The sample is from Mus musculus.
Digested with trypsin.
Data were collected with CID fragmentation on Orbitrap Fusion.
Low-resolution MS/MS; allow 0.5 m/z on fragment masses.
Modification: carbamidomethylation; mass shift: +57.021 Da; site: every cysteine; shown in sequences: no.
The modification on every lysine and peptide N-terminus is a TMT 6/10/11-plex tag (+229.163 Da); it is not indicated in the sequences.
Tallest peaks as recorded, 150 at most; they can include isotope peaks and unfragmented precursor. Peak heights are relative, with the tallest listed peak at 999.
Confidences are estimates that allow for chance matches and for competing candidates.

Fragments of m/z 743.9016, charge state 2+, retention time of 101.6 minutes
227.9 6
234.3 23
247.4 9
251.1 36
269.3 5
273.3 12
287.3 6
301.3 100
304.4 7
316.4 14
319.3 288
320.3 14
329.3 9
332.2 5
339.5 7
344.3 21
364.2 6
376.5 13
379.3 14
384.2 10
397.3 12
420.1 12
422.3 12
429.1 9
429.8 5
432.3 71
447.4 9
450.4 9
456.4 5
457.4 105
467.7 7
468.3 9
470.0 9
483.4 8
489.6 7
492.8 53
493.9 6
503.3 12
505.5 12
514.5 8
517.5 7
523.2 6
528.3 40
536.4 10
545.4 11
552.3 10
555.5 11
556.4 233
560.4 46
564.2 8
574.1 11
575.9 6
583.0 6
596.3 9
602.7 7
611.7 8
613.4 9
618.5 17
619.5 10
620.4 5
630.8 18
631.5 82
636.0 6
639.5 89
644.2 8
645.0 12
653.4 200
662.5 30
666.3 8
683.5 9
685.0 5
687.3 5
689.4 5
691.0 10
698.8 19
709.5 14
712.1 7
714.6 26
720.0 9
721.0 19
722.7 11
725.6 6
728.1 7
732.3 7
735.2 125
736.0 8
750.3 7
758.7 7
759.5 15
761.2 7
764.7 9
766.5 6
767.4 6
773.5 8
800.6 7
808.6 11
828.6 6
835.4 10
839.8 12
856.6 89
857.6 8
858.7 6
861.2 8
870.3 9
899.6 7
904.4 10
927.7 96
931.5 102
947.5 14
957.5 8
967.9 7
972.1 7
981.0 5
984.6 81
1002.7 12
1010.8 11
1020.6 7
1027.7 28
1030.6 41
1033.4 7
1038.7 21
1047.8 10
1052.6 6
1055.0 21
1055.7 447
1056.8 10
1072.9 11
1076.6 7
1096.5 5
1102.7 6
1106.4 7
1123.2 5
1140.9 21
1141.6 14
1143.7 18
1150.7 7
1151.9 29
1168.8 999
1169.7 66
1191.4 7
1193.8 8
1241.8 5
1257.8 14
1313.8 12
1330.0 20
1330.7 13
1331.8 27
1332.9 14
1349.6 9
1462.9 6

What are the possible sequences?
NLVWNAGALHY (prob. 99%)

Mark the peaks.
mz,ion
319.3,y2 +HY
432.3,y3 +L
560.4,y5 +GA
631.5,y6 +A
931.5,y8 +WN
1030.6,y9 +V
344.3,b1 +N
457.4,b2 +L
556.4,b3 +V
856.6,b5 +WN
927.7,b6 +A
984.6,b7 +G
1055.7,b8 +A
1168.8,b9 +L
653.4,b10++ +H
301.3,y2-H2O
1038.7,b8-NH3
714.6,a4
1027.7,a8
1140.9,a9
735.2,parent-H2O++
857.6,b5 13C
1056.8,b8 13C
1169.7,b9 13C

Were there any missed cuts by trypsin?
No site was missed.

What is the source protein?
Collagen alpha-1(VI) chain (Col6a1, Q04857), residues 82 to 92.

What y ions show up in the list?
y2, y3, y5, y6, y8 and y9.